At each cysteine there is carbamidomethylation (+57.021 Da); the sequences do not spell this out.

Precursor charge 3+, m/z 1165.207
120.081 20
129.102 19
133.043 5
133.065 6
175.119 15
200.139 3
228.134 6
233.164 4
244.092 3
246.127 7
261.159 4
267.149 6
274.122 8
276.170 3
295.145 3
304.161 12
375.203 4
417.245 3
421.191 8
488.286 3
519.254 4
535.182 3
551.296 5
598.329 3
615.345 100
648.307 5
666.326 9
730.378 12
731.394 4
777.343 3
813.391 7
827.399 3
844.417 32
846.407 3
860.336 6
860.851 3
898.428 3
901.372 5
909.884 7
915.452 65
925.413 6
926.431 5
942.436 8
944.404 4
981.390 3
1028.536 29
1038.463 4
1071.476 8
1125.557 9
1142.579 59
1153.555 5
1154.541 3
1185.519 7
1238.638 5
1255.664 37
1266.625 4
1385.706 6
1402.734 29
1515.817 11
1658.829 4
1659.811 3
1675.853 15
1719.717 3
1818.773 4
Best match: FFKQDFEENGSM[+15.9949]ENVCLFLNLANDPTIER 99%
Calculated mass: 3492.5966 Da; Intensity explained: 88%; Bonds covered: 20 of 28; Measured neutral mass: 3492.599 Da; Order taken from the database: K3-Q4, G10-V15, P25-T26
Explained peaks:
m/z 175.119: y1 +R
m/z 304.161: y2 +E
m/z 417.245: y3 +I
m/z 615.345: y5 +PT
m/z 730.378: y6 +D
m/z 844.417: y7 +N
m/z 915.452: y8 +A
m/z 1028.536: y9 +L
m/z 1142.579: y10 +N
m/z 1255.664: y11 +L
m/z 1402.734: y12 +F
m/z 1515.817: y13 +L
m/z 1675.853: y14 +C
m/z 295.145: b2 +FF
m/z 551.296: b4 +KQ
m/z 666.326: b5 +D
m/z 813.391: b6 +F
m/z 942.436: b7 +E
m/z 1071.476: b8 +E
m/z 1185.519: b9 +N
m/z 1818.773: b15
m/z 909.884: b15 2+
m/z 898.428: y8-NH3
m/z 1125.557: y10-NH3
m/z 1238.638: y11-NH3
m/z 1385.706: y12-NH3
m/z 1658.829: y14-NH3
m/z 648.307: b5-H2O
m/z 925.413: b7-NH3
m/z 901.372: b15-NH3 2+
m/z 981.390: b16-NH3 2+
m/z 267.149: a2
m/z 200.139: internal LN-CO
m/z 228.134: internal LN
m/z 233.164: internal LF-CO
m/z 244.092: internal QD
m/z 246.127: internal CL-CO
m/z 261.159: internal LF
m/z 274.122: internal CL
m/z 276.170: internal FK
m/z 375.203: internal FLN
m/z 421.191: internal CLF
m/z 488.286: internal LFLN
m/z 519.254: internal FKQD
m/z 120.081: immonium F
m/z 133.043: immonium C(cam)

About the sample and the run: The peptides come from proteins digested with trypsin. Spectra were acquired on Q Exactive HF.